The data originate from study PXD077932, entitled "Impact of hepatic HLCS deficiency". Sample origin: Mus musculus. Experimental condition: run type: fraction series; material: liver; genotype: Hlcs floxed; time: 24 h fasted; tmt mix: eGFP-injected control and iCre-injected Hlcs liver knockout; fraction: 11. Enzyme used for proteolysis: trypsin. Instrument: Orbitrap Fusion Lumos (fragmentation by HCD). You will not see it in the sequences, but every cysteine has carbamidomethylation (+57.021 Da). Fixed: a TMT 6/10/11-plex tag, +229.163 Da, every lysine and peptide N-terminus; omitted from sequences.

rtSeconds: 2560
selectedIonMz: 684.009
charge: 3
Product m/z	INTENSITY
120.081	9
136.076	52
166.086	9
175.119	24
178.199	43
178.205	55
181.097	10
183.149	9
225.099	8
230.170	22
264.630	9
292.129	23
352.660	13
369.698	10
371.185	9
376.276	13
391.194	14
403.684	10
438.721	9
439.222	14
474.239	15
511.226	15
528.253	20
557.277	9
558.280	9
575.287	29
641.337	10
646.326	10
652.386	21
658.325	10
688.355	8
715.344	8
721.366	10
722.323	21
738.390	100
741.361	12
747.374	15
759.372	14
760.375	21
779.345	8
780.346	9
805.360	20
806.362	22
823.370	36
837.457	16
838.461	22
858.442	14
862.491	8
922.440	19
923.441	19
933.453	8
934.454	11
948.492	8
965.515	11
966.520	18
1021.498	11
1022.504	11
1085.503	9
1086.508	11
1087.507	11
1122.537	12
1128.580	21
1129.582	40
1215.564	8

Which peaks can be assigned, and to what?
175.12 y1 +R; 391.19 y3 +SE; 528.25 y4 +H; 264.63 y4^2; 641.34 y5 +I; 738.39 y6 +P; 369.70 y6^2; 837.46 y7 +V; 965.52 y8 +Q; 1128.58 y9 +Y; 474.24 b2 +DE; 575.29 b3 +T; 722.32 b4 +M(ox); 823.37 b5 +T; 922.44 b6 +V; 1085.50 b7 +Y; 511.23 y4-NH3; 721.37 y6-NH3; 948.49 y8-NH3; 557.28 b3-H2O; 658.33 b4-CH4SO; 759.37 b5-CH4SO; 805.36 b5-H2O; 858.44 b6-CH4SO; 1021.50 b7-CH4SO; 225.10 int(HS); 292.13 int(YQ); 136.08 Y immonium; 230.17 intact tag; 923.44 b6 isotope; 1022.50 b7-CH4SO isotope; 1086.51 b7 isotope; 1087.51 b7 2nd isotope

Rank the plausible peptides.
DETM(ox)TVYQVPIHSER, 99%

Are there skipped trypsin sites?
The peptide contains none.